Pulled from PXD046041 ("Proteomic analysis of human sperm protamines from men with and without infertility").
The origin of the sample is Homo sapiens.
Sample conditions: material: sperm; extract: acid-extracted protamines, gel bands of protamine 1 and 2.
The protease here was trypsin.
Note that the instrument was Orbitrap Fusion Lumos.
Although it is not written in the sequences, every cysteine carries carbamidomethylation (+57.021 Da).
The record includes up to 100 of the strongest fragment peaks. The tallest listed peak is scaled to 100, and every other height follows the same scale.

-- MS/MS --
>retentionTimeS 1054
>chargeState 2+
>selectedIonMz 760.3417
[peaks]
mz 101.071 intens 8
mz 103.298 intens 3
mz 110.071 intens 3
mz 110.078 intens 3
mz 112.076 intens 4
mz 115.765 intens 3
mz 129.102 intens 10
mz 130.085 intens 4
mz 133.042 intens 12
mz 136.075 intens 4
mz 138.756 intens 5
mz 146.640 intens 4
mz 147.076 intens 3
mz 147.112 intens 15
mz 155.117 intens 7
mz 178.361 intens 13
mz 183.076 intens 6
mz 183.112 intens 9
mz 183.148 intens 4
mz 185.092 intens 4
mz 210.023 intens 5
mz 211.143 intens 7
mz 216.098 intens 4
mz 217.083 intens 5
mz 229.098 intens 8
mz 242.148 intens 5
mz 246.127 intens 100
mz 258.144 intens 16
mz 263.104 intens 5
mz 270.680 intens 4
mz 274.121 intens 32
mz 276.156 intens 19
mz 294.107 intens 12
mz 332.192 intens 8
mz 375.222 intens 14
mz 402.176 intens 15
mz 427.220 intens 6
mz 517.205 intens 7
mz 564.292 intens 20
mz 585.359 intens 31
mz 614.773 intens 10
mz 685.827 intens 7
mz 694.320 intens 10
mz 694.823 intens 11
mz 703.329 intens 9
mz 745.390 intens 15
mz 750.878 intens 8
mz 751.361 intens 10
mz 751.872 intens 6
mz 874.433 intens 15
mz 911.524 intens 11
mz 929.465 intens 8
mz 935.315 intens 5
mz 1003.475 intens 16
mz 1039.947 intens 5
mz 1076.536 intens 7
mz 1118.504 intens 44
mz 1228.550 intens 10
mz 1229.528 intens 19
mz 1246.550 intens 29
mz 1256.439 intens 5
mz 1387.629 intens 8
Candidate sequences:
- CLQDEECPLVEK (prob. 0.99)
Modified residues: only the fixed ones | Formula: C62H102N16O24S2 | Calculated monoisotopic mass: 1518.6694 Da | Error: -0.4 ppm | Share of listed intensity explained: 64% | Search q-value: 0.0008 | Protein: WAP four-disulfide core domain protein 8 (WFDC8, Q8IUA0) | Neutral mass: 1518.669 Da | Residues the ladder does not order: C1-L2, P8-L9
Peak identities: 101.071: imm Q, 129.102: y1-H2O, 130.085: y1-NH3, 133.042: a1, 147.112: y1, 183.148: int. PL-CO, 211.143: int. PL, 242.148: int. LQ, 246.127: a2, 258.144: y2-H2O, 274.121: b2, 276.156: y2, 375.222: y3, 402.176: b3, 517.205: b4, 585.359: y5, 614.773: y10-H2O 2+, 745.390: y6, 874.433: y7, 935.315: b7, 1003.475: y8, 1118.504: y9, 1228.550: y10-H2O, 1229.528: y10-NH3, 1246.550: y10